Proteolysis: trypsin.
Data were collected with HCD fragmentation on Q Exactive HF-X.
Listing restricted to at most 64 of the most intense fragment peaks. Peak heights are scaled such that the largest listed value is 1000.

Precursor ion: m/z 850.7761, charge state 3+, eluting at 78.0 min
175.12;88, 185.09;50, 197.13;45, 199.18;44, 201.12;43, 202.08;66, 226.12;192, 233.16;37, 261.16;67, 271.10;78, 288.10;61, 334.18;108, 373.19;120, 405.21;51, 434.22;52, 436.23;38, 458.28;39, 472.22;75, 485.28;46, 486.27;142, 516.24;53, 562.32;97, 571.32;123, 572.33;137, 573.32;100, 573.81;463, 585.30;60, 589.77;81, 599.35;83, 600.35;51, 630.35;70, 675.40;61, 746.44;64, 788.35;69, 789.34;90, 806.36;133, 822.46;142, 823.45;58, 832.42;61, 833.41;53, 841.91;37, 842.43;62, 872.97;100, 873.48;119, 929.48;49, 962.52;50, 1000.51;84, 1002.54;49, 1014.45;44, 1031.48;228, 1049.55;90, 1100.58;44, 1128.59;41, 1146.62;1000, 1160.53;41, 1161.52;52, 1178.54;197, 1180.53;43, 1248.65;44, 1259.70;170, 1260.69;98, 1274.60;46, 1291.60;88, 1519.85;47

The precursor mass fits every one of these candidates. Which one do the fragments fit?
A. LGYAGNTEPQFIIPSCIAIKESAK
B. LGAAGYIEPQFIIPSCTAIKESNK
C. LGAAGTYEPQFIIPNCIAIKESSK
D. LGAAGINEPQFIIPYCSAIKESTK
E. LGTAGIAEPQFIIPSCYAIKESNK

Best fit: A

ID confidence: confident
Matched peaks:
1146.62: y11
573.81: y11++
1031.48: b10
1178.54: b11
226.12: int. PQ
1259.70: y12
486.27: int. PQFI
806.36: b8
373.19: int. PQF
873.48: y16++ isotope
334.18: b3
872.97: y16++
562.32: y5
1049.55: y10
789.34: b8-NH3
599.35: int. PQFII
472.22: int. PSCIA
630.35: y12++
788.35: b8-H2O
261.16: int. FI
746.44: y7
288.10: int. PSC
675.40: y6
585.30: int. PSCIAI
1161.52: b11-NH3
434.22: y4
405.21: b4
962.52: y9
185.09: int. PS
1519.85: y14
1274.60: b12-NH3
1100.58: y21-NH3++
1014.45: b10-NH3
201.12: y2-NH3
1128.59: y11-H2O
1160.53: b11-H2O
233.16: int. FI-CO